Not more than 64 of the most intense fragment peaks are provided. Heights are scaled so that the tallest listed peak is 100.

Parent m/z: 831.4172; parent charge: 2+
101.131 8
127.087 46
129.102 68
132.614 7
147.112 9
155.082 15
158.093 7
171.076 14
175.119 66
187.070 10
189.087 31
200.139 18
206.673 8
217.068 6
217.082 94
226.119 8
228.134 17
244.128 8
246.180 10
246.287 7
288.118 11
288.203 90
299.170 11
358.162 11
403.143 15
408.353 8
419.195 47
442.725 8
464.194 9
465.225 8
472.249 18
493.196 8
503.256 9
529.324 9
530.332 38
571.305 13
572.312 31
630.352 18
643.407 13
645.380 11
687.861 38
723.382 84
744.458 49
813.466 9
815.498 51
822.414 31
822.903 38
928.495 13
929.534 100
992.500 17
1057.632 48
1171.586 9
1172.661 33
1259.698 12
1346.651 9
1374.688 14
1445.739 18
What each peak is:
158.09	y1-NH3
175.12	y1
187.07	int(AD)
189.09	a2
217.08	b2
244.13	int(DK)
288.12	b3
288.20	y2
403.14	b4
529.32	y9 2+
530.33	y4
630.35	y11 2+
643.41	y5
687.86	y12 2+
723.38	y13 2+
744.46	y6
815.50	y7
822.41	precursor-H2O 2+
822.90	precursor-NH3 2+
929.53	y8
1057.63	y9
1172.66	y10
1259.70	y11
1445.74	y13
Peptide: SEADSDKNATILELR
Conf.: 99%
Close rivals: none
Mods: none | Formula: C68H116N20O28 | Error: -4.2 ppm | Explained intensity: 64% | Cleavages seen: 12 of 14 | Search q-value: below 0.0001 | From protein: Desmoplakin (DSP, P15924) | Protein positions: 1739-1753 | Organism: Homo sapiens | Precursor neutral mass: 1660.820 Da | Order not fixed by the main ion series: S1-E2, L12-E13

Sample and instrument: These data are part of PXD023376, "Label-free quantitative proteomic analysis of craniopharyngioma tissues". Source species: Homo sapiens. Recorded for this sample: material: tumor tissue; clinical group: papillary craniopharyngioma. Peptides were produced with trypsin as the protease. Spectra were recorded on Q Exactive Plus using HCD fragmentation.